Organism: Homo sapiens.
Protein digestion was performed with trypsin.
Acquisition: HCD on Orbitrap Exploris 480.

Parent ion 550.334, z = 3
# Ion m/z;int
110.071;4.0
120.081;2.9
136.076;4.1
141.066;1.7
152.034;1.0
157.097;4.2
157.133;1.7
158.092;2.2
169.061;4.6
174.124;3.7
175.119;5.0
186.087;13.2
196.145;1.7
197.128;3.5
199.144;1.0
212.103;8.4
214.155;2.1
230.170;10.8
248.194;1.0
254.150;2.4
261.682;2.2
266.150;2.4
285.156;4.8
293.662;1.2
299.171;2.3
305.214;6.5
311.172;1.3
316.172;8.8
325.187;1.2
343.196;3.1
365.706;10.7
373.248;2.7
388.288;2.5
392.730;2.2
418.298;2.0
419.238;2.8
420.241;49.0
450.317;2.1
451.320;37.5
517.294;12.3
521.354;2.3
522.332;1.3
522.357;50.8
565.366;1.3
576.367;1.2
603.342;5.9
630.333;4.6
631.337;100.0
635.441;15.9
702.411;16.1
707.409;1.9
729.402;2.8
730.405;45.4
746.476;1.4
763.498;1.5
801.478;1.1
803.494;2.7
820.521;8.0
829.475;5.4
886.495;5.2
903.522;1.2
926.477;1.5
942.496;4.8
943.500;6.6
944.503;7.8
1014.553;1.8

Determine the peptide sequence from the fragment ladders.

The precursor ion (m/z 550.334, charge 3+) has a neutral mass of 1647.980 Da.

y fragments, read from the C-terminus, starting with one water and one proton (19.018):
y1 451.320: +432.302 = K(+304.21)
y2 522.357: +71.037 = A
y3 635.441: +113.084 = L/I
y4 763.498: +128.057 = Q
y5 820.521: +57.023 = G
Subtract the last y ion from the whole peptide (MH+): 828.47 = a stretch of undetermined residues

b series, read from the N-terminus, beginning at a proton (1.007):
b1 420.241: +419.234 = D with the terminal +304.21
b2 517.294: +97.053 = P
b3 631.337: +114.043 = N
b4 730.405: +99.068 = V
b5 829.475: +99.070 = V
b6 886.495: +57.020 = G
b7 1014.553: +128.058 = Q
What is left from the last b ion to MH+ less water: 616.42 = a stretch of undetermined residues

The matching sequence is [+304.2071]-DPNVVGQLAK[+304.2071], which has a calculated mass of 1647.981 Da. These steps cannot tell L from I.

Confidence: 99%
Peak identities: 157.097 [internal VG] | 158.092 [internal GQ-CO] | 186.087 [internal GQ] | 199.144 [internal VV] | 212.103 [internal PN] | 261.682 [y(2)++] | 285.156 [internal VGQ] | 299.171 [internal GQL] | 305.214 [intact tag] | 311.172 [internal PNV] | 420.241 [b(1)] | 451.320 [y(1)] | 517.294 [b(2)] | 522.357 [y(2)] | 603.342 [a(3)] | 631.337 [b(3)] | 635.441 [y(3)] | 702.411 [a(4)] | 730.405 [b(4)] | 746.476 [y(4)-NH3] | 763.498 [y(4)] | 801.478 [a(5)] | 803.494 [y(5)-NH3] | 820.521 [y(5)] | 829.475 [b(5)] | 886.495 [b(6)] | 1014.553 [b(7)]